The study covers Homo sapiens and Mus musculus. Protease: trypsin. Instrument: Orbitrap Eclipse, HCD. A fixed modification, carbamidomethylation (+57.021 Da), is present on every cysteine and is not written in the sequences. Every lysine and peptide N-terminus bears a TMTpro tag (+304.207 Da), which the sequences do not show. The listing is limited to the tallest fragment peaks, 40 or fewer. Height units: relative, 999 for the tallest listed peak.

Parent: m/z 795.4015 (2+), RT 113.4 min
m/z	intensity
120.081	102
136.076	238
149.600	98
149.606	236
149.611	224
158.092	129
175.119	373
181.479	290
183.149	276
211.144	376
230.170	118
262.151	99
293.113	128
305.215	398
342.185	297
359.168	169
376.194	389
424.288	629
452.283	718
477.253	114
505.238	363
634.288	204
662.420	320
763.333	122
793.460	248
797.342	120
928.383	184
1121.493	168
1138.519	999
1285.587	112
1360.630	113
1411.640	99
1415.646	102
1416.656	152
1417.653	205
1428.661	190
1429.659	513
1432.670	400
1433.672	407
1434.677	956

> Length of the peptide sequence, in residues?
10 amino acid residues.

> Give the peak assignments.
175.119 y1 +R, 262.151 y2 +S, 376.194 y3 +N, 505.238 y4 +E, 797.342 y6 +YE, 928.383 y7 +M, 1138.519 y9 +PL, 452.283 b1 +F, 662.420 b3 +PL, 793.460 b4 +M, 158.092 y1-NH3, 359.168 y3-NH3, 1121.493 y9-NH3, 424.288 a1, 183.149 internal-PL-CO, 211.144 internal-PL, 293.113 internal-YE, 342.185 internal-PLM, 634.288 internal-PLMYE, 763.333 internal-PLMYEE, 120.081 imm. F, 136.076 imm. Y, 305.215 whole tag

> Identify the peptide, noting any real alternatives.
1. FPLMYEENSR (prob. 99%)

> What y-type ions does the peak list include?
y1, y2, y3, y4, y6, y7 and y9.

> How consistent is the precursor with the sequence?
Calc. m/z 795.4013, error +0.3 ppm.

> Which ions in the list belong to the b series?
b1, b3 and b4.